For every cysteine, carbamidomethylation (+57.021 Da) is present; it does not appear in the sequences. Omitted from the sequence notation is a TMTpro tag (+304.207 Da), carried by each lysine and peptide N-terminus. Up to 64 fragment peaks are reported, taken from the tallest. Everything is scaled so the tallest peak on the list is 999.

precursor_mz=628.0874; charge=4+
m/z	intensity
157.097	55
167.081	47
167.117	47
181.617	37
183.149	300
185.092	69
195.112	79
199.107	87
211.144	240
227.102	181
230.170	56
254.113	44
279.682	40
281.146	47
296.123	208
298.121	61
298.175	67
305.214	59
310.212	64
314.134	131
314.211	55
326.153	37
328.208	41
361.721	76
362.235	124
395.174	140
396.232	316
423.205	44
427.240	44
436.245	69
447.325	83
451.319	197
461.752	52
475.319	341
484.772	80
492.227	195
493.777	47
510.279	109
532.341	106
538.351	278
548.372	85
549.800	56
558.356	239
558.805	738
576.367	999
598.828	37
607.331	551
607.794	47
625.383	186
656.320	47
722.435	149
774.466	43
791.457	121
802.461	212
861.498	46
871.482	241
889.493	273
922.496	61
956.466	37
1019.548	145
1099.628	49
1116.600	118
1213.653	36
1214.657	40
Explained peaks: int SP-CO at 157.10, int SP-H2O at 167.08, int PP-CO at 167.12, int PI-CO at 183.15, int SP at 185.09, int PP at 195.11, int TP at 199.11, int PI at 211.14, int PE at 227.10, int PES-H2O at 296.12, int SPI at 298.18, cleaved tag at 305.21, int PIV at 310.21, int PES at 314.13, int PPM at 326.15, y4²⁺ at 361.72, b1 at 362.24, y5-H3PO4²⁺ at 396.23, int PPPM at 423.21, a2 at 447.33, y1 at 451.32, y6-H3PO4²⁺ at 461.75, b2 at 475.32, y7-H3PO4²⁺ at 510.28, y2 at 538.35, a3 at 548.37, b3-H2O at 558.36, y8-H3PO4²⁺ at 558.81, b3 at 576.37, y9-H3PO4²⁺ at 607.33, y8²⁺ at 607.79, y3 at 625.38, y9²⁺ at 656.32, y4 at 722.44, a5 at 774.47, y5-H3PO4 at 791.46, b5 at 802.46, a6 at 861.50, b6-H2O at 871.48, b6 at 889.49, y6-H3PO4 at 922.50, y7-H3PO4 at 1019.55, b8 at 1099.63, y8-H3PO4 at 1116.60, y9-H3PO4 at 1213.65, y9-H3PO4+i at 1214.66
Proposed peptide: GLTPESPIVPPPMS[+79.9663]PSSK
Probability: 99%
Not ruled out: none close
Mods: phosphorylation on S14; Chemical formula: C97[13C]14H184N21[15N]4O35PS; Calculated monoisotopic mass: 2508.3196 Da; Explained intensity: 87%; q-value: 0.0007; Species: Homo sapiens; Cleavage: one end was not made by the enzyme; Order taken from the database: P4-E5, P7-I8, P11-S14

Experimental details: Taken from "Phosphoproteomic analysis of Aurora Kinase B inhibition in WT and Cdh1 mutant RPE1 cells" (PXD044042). Taxonomy: Homo sapiens. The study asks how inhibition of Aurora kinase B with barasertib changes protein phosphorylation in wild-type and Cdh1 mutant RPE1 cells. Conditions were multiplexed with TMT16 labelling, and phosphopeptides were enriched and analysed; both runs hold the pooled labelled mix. The sample: strain: RPE1; material: cells; tmt mix: wild type and Cdh1 mutant, barasertib and untreated. Proteins were cut into peptides with trypsin. Fragment spectra were generated by HCD and measured on Orbitrap Eclipse.